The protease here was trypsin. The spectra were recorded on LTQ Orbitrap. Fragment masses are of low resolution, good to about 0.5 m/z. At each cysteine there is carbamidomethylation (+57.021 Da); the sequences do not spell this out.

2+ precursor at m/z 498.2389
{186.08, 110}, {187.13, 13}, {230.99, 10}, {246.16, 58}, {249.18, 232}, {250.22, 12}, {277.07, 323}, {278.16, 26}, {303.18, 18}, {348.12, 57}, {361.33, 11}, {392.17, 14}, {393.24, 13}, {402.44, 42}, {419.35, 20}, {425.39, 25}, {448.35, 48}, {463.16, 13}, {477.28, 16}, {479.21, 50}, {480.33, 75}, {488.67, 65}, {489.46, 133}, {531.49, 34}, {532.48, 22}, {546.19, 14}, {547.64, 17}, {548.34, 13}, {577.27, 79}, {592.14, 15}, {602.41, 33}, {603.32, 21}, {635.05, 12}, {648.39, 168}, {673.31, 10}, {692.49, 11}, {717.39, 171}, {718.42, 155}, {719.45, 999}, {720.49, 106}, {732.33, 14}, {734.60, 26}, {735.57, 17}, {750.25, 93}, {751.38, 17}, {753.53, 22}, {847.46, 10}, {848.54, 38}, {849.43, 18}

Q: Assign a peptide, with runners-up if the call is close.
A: FEAAESDVK, very strong, 99%

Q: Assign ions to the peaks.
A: 246.16 [y2], 249.18 [a2], 277.07 [b2], 348.12 [b3], 448.35 [y4], 489.46 [parent-H2O²⁺], 577.27 [y5], 648.39 [y6], 719.45 [y7], 720.49 [y7 13C], 750.25 [b7], 751.38 [b7 13C]